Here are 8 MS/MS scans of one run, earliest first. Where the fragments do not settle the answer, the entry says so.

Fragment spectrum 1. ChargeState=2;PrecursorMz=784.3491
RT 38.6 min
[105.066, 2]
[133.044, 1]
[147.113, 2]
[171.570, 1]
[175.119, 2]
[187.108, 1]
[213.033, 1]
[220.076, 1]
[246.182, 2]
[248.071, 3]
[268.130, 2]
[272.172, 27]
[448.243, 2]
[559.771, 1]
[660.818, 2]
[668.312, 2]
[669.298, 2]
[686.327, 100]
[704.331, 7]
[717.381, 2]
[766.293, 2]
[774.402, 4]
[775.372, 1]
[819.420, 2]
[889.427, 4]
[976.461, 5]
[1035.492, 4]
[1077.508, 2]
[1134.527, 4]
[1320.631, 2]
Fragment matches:
m/z 976.461: y10
m/z 889.427: y9
m/z 1134.527: y12
m/z 774.402: y8
m/z 246.182: y2
m/z 147.113: y1
m/z 448.243: y4
m/z 717.381: y7
m/z 1077.508: y11
m/z 187.108: b2
m/z 133.044: imm(C(cam))
Top hit: VSSC(cam)GTSN(deam)GPTASDVK (fairly high)

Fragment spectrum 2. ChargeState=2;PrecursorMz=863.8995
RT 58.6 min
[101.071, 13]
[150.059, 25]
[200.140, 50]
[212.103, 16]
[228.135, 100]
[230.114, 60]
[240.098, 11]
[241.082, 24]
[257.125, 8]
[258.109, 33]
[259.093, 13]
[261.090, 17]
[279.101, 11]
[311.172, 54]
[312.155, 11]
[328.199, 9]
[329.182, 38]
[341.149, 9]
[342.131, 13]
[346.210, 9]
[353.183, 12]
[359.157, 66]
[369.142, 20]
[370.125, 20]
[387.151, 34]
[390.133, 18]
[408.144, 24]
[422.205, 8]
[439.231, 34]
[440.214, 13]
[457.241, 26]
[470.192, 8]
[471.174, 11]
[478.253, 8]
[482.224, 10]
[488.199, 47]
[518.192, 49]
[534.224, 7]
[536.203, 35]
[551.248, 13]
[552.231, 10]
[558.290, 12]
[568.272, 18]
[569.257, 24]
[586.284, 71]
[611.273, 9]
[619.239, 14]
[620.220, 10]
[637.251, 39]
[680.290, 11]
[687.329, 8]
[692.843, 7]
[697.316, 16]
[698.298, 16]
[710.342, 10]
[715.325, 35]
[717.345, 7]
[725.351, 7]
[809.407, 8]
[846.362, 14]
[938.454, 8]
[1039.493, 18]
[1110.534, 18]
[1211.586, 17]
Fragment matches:
m/z 359.157: a3
m/z 387.151: b3
m/z 241.082: b2-H2O
m/z 370.125: b3-NH3
m/z 369.142: b3-H2O
m/z 1110.534: y10
m/z 1039.493: y9
m/z 1211.586: y11
m/z 101.071: imm(Q)
m/z 259.093: b2
m/z 710.342: y6
m/z 809.407: y7
m/z 938.454: y8
m/z 478.253: y4
m/z 725.351: y13-H2O++
Top hit: EEQQTATEVTMTTEK selected as M+1 (high)

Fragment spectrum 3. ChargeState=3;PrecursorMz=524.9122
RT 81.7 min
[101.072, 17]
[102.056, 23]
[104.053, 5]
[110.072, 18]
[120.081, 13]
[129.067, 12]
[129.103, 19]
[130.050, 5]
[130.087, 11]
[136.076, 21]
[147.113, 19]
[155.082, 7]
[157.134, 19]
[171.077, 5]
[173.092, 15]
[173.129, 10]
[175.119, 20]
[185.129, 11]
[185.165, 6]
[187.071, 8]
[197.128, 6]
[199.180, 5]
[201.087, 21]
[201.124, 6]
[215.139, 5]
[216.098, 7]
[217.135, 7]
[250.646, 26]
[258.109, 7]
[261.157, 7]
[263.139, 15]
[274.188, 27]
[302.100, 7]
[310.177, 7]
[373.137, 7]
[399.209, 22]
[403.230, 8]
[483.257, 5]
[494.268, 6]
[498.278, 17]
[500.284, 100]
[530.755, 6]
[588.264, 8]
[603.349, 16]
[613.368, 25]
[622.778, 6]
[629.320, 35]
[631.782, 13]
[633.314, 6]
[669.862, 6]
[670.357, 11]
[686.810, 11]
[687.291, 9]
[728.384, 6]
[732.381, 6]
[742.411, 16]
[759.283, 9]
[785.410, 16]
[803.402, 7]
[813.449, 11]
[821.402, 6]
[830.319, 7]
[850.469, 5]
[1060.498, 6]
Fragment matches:
m/z 500.284: y4
m/z 274.188: y2
m/z 250.646: y4++
m/z 613.368: y5
m/z 102.056: imm(E)
m/z 201.087: b2
m/z 175.119: y1
m/z 742.411: y6
m/z 173.092: a2
m/z 813.449: y7
m/z 759.283: b8
m/z 403.230: y3
m/z 258.109: internal GEA
m/z 302.100: internal EDG
m/z 830.319: b9
m/z 373.137: b4
m/z 483.257: y4-NH3
Top hit: AEDGEAGEAELPEVR selected as M+1 (high)

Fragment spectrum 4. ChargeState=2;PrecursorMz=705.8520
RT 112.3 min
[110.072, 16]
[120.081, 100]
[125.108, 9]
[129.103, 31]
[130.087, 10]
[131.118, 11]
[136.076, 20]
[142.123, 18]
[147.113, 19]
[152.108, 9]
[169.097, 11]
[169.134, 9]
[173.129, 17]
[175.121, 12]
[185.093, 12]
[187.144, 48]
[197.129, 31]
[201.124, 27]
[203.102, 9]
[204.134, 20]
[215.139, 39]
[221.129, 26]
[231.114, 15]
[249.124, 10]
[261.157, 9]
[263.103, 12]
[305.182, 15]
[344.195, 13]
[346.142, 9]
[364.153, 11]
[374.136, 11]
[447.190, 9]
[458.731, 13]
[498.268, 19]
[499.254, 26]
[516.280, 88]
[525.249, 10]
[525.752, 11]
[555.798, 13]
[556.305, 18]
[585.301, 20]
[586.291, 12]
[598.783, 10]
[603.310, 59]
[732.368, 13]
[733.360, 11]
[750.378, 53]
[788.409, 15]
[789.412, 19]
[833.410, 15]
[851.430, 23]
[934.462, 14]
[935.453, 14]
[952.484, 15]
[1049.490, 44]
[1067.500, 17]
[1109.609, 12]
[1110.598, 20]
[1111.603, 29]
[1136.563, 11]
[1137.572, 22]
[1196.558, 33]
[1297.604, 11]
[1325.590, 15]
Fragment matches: no ion series assigned
Top hit: no peptide assigned

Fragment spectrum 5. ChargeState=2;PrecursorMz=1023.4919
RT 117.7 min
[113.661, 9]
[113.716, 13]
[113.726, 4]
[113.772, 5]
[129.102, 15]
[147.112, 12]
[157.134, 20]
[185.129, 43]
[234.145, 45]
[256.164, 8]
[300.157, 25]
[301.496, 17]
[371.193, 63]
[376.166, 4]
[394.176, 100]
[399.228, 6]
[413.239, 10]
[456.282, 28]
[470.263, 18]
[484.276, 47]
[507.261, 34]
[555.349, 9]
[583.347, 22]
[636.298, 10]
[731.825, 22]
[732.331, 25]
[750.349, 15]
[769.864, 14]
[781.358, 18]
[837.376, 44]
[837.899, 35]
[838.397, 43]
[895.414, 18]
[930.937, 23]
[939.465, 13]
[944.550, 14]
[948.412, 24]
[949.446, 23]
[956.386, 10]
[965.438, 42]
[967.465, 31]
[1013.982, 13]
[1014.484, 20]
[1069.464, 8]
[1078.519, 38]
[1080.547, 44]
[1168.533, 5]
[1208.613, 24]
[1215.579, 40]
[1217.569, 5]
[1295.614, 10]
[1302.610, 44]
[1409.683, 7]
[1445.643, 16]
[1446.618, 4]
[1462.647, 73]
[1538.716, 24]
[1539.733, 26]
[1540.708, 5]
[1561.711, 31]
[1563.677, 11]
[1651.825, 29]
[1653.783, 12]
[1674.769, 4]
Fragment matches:
m/z 394.176: y3
m/z 1462.647: y12
m/z 371.193: b4
m/z 484.276: b5
m/z 234.145: y2
m/z 1302.610: y11
m/z 837.376: y7
m/z 1080.547: b10
m/z 185.129: b2
m/z 838.397: y14++ M+1
m/z 965.438: y8
m/z 1215.579: y10
m/z 1078.519: y9
m/z 837.899: y14++
m/z 507.261: y4
m/z 967.465: b9
m/z 1561.711: y13
m/z 1651.825: b15
m/z 456.282: a5
m/z 300.157: internal LAD
m/z 732.331: y6-H2O
m/z 1538.716: b14
m/z 1208.613: b11
m/z 948.412: y8-NH3
m/z 930.937: y16++
m/z 949.446: b9-H2O
m/z 731.825: y12++
m/z 583.347: b6
m/z 1014.484: p-NH3++
m/z 157.134: a2
m/z 781.358: y13++
m/z 895.414: y15++
m/z 129.102: y1-H2O
m/z 750.349: y6
m/z 769.864: b14++
m/z 939.465: a9
m/z 1013.982: p-H2O++
m/z 147.112: y1
m/z 636.298: y5
m/z 413.239: internal LADL
m/z 555.349: a6
m/z 256.164: b3
m/z 1409.683: b13
m/z 376.166: y3-H2O
Top hit: ALADLVC(cam)SHIQSNEIC(cam)SK selected as M+1 (high)

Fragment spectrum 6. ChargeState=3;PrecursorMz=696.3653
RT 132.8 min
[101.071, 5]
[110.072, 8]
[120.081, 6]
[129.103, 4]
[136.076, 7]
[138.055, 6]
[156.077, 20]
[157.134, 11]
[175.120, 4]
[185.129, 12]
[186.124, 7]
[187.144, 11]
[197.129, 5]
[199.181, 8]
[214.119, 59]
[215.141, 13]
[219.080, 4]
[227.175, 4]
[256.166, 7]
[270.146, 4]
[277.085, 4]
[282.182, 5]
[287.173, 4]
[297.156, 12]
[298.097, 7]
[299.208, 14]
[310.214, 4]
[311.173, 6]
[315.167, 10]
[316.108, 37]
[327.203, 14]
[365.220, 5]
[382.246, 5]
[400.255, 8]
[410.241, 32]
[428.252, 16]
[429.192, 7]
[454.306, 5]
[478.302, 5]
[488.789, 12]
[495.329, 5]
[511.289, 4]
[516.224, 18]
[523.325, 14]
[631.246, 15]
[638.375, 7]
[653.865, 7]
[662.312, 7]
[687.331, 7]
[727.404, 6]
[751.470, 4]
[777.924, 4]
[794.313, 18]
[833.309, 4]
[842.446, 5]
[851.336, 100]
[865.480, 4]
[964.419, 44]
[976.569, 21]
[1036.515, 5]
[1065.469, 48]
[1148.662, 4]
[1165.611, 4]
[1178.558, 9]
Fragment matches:
m/z 976.569: y8
m/z 488.789: y8++
m/z 185.129: b2
m/z 157.134: a2
m/z 110.072: imm(H)
m/z 653.865: y12++
m/z 256.166: b3
m/z 638.375: y5
m/z 120.081: imm(F)
m/z 727.404: y13++
m/z 842.446: y15++
m/z 101.071: imm(Q)
m/z 175.120: y1
m/z 1148.662: y10
m/z 777.924: y14++
Top hit: ALAM(ox)ETFSATAPQLHINVR selected as M+1 (high)

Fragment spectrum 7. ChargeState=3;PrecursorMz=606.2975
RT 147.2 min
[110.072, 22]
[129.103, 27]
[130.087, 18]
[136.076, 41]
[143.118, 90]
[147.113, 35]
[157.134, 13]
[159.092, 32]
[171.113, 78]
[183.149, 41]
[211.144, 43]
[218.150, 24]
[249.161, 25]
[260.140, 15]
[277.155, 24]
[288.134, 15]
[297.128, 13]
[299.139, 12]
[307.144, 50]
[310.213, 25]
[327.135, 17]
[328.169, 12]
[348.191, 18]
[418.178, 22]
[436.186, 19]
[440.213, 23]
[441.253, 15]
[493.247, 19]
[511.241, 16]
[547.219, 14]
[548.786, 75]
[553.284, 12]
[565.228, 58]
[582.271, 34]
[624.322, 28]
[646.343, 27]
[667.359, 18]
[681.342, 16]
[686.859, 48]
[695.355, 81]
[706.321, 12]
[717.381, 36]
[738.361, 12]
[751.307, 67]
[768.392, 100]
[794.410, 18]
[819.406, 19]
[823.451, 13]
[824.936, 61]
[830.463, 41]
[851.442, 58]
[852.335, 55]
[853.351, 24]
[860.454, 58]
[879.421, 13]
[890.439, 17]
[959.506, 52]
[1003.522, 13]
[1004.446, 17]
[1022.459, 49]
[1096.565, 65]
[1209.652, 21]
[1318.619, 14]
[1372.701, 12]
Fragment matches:
m/z 695.355: b8
m/z 751.307: y5
m/z 851.442: b10
m/z 565.228: y4
m/z 307.144: y2
m/z 1022.459: y8
m/z 211.144: b2
m/z 183.149: a2
m/z 147.113: y1
m/z 159.092: imm(W)
m/z 624.322: b7
m/z 129.103: y1-H2O
m/z 418.178: y3-H2O
m/z 436.186: y3
m/z 130.087: y1-NH3
m/z 667.359: a8
m/z 1004.446: y8-H2O
m/z 547.219: y4-H2O
m/z 823.451: a10
m/z 553.284: b6
Top hit: LPPGGMAAVGLTWEEC(cam)K selected as M+1 (high)

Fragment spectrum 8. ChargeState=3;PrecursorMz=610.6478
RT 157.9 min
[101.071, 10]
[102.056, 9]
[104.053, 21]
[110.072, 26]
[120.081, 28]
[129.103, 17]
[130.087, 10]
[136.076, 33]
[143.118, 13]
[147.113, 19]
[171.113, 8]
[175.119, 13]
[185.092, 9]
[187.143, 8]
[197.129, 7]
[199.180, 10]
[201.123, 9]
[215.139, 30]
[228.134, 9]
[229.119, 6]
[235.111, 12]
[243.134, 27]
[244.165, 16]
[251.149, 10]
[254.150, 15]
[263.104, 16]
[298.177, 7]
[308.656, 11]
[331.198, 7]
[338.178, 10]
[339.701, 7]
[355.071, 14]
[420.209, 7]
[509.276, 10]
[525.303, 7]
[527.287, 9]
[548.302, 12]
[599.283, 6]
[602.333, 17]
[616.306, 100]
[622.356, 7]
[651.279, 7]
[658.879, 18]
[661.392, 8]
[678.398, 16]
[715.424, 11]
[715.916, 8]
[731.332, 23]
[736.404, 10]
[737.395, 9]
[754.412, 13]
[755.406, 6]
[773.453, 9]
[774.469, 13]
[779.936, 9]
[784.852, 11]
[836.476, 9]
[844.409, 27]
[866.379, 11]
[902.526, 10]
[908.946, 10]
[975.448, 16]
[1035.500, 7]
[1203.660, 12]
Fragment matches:
m/z 616.306: y5
m/z 844.409: y7
m/z 731.332: y6
m/z 104.053: imm(M)
m/z 975.448: y8
m/z 175.119: y1
m/z 754.412: b7
m/z 308.656: y5++
m/z 509.276: b5-H2O
m/z 101.071: a1
m/z 736.404: b7-H2O
m/z 527.287: b5
m/z 102.056: imm(E)
m/z 622.356: b6-H2O
m/z 298.177: internal PSL
m/z 525.303: internal PSLIN
m/z 599.283: y5-NH3
Top hit: QTPSLINVMIDPQSER selected as M+2 (fairly high)

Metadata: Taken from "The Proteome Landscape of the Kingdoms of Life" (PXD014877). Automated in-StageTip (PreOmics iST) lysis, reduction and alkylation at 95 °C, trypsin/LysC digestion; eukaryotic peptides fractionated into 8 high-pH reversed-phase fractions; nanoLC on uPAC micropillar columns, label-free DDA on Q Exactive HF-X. Protein digestion was performed with trypsin. Fragmented using HCD.